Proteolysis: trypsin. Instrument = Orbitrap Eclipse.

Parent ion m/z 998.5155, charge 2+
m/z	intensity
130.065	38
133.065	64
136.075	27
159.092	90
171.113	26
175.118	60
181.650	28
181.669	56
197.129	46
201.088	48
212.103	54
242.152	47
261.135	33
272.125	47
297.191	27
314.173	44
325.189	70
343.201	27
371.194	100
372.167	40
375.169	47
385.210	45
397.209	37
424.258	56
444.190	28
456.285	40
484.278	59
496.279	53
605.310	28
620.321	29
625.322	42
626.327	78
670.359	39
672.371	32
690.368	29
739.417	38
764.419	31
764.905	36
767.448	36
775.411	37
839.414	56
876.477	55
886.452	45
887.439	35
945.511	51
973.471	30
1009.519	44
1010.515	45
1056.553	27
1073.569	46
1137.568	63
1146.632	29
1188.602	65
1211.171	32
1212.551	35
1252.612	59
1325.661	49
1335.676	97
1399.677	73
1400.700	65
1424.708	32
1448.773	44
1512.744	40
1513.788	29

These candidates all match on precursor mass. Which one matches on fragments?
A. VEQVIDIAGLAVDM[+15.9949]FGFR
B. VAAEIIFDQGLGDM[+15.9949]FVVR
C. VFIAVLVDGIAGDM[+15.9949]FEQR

B fits best.

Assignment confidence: confident, 99%
Ion assignments:
171.113  b2
175.118  y1
242.152  b3
272.125  int(AAE)
314.173  int(AEI)
343.201  a4
371.194  b4
385.210  int(AAEI)
456.285  a5
484.278  b5
775.411  y7-CH4SO
839.414  y7
1009.519  y9
1010.515  y9 isotope
1137.568  y10
1188.602  y11-CH4SO
1252.612  y11
1335.676  y12-CH4SO
1399.677  y12
1512.744  y13